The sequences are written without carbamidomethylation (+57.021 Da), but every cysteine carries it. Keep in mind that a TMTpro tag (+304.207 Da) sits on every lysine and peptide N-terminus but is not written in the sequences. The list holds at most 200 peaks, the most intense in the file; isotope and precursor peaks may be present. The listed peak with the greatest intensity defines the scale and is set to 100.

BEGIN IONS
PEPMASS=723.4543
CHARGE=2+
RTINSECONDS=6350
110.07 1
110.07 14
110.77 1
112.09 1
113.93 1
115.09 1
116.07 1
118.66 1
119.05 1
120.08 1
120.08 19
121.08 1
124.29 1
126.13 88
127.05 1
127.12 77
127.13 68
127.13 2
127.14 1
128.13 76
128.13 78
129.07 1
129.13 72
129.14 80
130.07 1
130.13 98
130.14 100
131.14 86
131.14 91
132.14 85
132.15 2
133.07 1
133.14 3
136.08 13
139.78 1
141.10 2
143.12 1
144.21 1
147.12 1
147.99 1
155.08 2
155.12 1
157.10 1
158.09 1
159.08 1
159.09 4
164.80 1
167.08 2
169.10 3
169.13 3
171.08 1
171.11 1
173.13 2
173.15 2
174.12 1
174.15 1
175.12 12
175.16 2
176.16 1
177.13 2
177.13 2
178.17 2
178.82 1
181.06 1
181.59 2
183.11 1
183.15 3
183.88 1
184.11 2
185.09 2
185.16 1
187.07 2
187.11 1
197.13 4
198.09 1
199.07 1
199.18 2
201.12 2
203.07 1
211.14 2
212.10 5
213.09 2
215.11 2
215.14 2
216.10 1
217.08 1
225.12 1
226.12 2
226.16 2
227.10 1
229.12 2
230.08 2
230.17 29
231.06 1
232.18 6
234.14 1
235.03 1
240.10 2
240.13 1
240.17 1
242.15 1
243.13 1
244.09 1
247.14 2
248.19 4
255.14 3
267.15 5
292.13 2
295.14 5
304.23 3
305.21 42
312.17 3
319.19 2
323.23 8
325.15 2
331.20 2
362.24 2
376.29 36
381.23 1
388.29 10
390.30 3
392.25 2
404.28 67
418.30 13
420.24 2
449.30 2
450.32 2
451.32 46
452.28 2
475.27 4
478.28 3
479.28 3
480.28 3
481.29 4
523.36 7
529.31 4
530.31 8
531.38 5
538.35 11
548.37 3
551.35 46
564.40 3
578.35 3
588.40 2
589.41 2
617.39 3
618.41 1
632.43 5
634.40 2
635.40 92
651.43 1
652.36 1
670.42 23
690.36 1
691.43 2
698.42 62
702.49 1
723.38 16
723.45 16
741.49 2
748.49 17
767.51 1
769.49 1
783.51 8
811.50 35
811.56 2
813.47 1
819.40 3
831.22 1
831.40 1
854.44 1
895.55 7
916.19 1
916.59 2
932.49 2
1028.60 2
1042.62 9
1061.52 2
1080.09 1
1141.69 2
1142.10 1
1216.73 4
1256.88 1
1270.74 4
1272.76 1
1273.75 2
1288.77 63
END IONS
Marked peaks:
- 120.08: imm. F
- 121.08: imm. F 13C
- 126.13: reporter
- 127.12: reporter
- 127.13: reporter
- 127.13: reporter
- 127.14: reporter
- 128.13: reporter
- 128.13: reporter
- 129.13: reporter
- 129.14: reporter
- 130.13: reporter
- 130.14: reporter
- 131.14: reporter
- 131.14: reporter
- 132.14: reporter
- 132.15: reporter
- 133.14: reporter
- 157.10: PS-CO internal
- 167.08: PS-H2O internal
- 183.15: LP-CO internal
- 185.09: PS internal
- 211.14: LP internal
- 267.15: FF-CO internal
- 295.14: FF internal
- 305.21: whole tag
- 376.29: a1
- 404.28: b1
- 451.32: y1
- 523.36: a2
- 538.35: y2
- 551.35: b2
- 617.39: y3-H2O
- 635.40: y3
- 670.42: a3
- 698.42: b3
- 723.45: precursor 2+
- 748.49: y4
- 783.51: a4
- 811.50: b4
- 895.55: y5
- 1042.62: y6
Rank 1: VFFLPSK
Chance of being right: 0.99
Formula: C59[13C]14H114N10[15N]4O15
Precursor error: +0.1 ppm
Share of listed intensity explained: 78%
Neutral mass: 1444.894 Da
Order not fixed by the main ion series: none

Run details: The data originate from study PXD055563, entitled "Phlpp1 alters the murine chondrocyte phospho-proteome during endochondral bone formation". The origin of the sample is Mus musculus. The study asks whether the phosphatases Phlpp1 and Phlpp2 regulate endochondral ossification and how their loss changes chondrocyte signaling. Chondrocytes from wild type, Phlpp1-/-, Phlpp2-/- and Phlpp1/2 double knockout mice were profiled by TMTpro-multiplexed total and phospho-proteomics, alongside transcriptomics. Recorded for this sample: material: chondrocytes; extract: total protein (unenriched); fraction: 06. Cleavage enzyme: trypsin. The mass spectrometer used for acquisition was Orbitrap Fusion Lumos.